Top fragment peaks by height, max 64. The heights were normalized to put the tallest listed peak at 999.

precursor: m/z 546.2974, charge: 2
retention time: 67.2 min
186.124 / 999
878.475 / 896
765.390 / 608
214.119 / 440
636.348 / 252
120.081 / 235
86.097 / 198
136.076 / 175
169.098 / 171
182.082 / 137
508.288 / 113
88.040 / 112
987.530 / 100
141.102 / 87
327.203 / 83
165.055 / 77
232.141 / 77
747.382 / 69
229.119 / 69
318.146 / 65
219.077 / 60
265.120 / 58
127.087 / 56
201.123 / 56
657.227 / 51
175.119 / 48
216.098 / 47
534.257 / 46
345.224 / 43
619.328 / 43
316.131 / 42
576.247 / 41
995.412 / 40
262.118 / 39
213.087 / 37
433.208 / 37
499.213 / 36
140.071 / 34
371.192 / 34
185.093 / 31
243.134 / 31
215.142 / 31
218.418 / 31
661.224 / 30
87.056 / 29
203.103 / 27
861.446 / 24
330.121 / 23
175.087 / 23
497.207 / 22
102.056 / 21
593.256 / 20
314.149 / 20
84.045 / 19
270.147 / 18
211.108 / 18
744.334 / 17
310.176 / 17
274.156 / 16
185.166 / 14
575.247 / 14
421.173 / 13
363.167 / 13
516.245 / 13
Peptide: NVIEQYIGR, firm, 99%
Mods: none
Theoretical neutral mass: 1090.5771 Da
Share of listed intensity explained: 66%
Backbone bonds with an ion: 7 of 8
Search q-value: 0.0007
Protein's organism: Homo sapiens
Precursor neutral mass: 1090.580 Da
Residues the ladder does not order: N1-V2
Assigned peaks: a2+ = 186.124, y7+ = 878.475, y6+ = 765.390, b2+ = 214.119, y5+ = 636.348, imm L/I = 86.097, imm Y = 136.076, y4+ = 508.288, b3+ = 327.203, y2+ = 232.141, y1+ = 175.119, int. IEQY = 534.257, y3+ = 345.224, int. IEQ = 371.192, int. IE = 243.134, a1+ = 87.056, y7-NH3+ = 861.446, imm E = 102.056, imm E-H2O = 84.045, b3-NH3+ = 310.176, int. EQY = 421.173

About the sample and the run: Biological source: Homo sapiens. Sample details: extract: MHC class I immunoprecipitated peptides. Was there a digestion step? No, the peptides were measured without protease treatment. Recorded on orbitrap.